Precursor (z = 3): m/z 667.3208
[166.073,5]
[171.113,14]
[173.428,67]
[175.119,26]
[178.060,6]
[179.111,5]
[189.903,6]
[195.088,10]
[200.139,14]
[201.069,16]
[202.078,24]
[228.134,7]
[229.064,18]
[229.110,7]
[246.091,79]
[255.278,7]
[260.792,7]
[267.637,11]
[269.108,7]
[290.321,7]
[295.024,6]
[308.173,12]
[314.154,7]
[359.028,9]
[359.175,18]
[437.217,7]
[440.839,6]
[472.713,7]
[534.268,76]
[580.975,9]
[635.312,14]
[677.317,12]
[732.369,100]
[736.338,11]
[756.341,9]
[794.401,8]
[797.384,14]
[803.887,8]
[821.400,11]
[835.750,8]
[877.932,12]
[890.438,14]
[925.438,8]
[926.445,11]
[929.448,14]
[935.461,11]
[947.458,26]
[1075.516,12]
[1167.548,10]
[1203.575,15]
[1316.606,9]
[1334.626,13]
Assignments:
171.11  LG internal
175.12  y1
195.09  GH internal
200.14  NI-28 internal
228.13  NI internal
229.06  b2-17
246.09  b2
267.64  y4^2
269.11  HM internal
308.17  LGH internal
359.18  b3
437.22  y3
534.27  y4
635.31  y5
732.37  y6
736.34  y13^2
756.34  y14-17^2
797.38  b7
821.40  y15^2
877.93  y16^2
890.44  y8
925.44  b8
926.45  y17-17^2
929.45  y9-18
947.46  y9
1075.52  y10
1167.55  b11
1203.58  y11
1316.61  y12-18
1334.63  y12
Candidate: MNILGHMQQGGTPTPFDR
ID confidence: 0.99
Close rivals: nothing close
Modifications: none
Mass error: +0.1 ppm
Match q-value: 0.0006
Source protein: ATP-dependent 6-phosphofructokinase (pfkmb, A0A1S3LCK1)
Protein positions: 653-670
Protein's organism: Salmo salar
Observed mass: 1998.941 Da
Stretches of unproven order: M1-N2, L4-G5, F16-D17

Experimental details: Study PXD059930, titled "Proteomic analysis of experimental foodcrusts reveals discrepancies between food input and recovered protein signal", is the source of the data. Proteolytic enzyme: trypsin. Spectra were acquired by HCD fragmentation; the instrument was Orbitrap Fusion.